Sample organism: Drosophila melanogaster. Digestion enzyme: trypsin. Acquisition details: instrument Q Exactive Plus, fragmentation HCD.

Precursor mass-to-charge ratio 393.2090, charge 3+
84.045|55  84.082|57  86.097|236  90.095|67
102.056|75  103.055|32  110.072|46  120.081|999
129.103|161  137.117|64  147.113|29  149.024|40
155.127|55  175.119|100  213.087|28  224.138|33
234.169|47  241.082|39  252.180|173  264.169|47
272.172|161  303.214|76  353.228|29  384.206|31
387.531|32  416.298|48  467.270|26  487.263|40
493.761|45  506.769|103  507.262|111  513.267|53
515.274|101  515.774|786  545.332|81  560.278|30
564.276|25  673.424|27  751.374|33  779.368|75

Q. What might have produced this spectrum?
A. FGR[Label:13C(6)15N(4)]PNENTPK[Label:13C(6)15N(2)] - 0.99

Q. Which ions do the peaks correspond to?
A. immonium E-H2O = 84.045 | immonium E = 102.056 | immonium F = 120.081 | y1-H2O = 137.117 | y1 = 155.127 | internal GR[Label:13C(6)15N(4)] = 224.138 | y2-H2O = 234.169 | y2 = 252.180 | internal R[Label:13C(6)15N(4)]P = 264.169 | y3 = 353.228 | prec-NH3^3 = 387.531 | y4 = 467.270 | y8^2 = 487.263 | y9-H2O^2 = 506.769 | y9-NH3^2 = 507.262 | y9^2 = 515.774

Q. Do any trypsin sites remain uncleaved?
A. No missed cleavages.

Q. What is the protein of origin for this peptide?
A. H/ACA ribonucleoprotein complex subunit 4 (Nop60B, O44081), residues 399 to 408; it is shared, with other genes numbering 1.